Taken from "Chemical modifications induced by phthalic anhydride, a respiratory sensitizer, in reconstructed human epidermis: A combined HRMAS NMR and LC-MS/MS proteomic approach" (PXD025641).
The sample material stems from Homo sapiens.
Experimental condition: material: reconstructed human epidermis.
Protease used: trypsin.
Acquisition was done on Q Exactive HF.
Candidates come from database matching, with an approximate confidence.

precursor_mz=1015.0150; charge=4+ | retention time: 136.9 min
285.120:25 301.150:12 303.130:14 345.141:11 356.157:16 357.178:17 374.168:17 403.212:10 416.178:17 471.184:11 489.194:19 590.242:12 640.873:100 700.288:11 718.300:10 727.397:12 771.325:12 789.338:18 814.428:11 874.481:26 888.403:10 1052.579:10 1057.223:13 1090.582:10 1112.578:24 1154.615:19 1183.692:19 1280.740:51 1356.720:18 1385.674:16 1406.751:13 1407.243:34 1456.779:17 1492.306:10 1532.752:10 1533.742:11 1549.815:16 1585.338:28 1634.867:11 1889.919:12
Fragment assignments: 285.12 [b4-18] | 301.15 [int TQA] | 303.13 [b4] | 345.14 [int DTQ] | 356.16 [b5-18] | 357.18 [int AVAD] | 374.17 [b5] | 416.18 [int ADTQ] | 471.18 [b6-18] | 489.19 [b6] | 590.24 [b7] | 640.87 [y12^2] | 700.29 [b8-18] | 718.30 [b8] | 771.33 [b9-18] | 789.34 [b9] | 874.48 [y8] | 888.40 [b10] | 1052.58 [y19^2] | 1057.22 [y29^3] | 1154.62 [y21^2] | 1183.69 [y11] | 1280.74 [y12] | 1356.72 [y24^2] | 1407.24 [y25^2] | 1456.78 [y26^2] | 1492.31 [y27^2] | 1533.74 [b30-18^2] | 1549.82 [y28^2] | 1585.34 [y29^2] | 1634.87 [y30^2]
Shortlist:
- SGSAADTQAVADAVTYQLGFHSIELN[+0.9840]EPPLVHTAASLFK, probability 0.80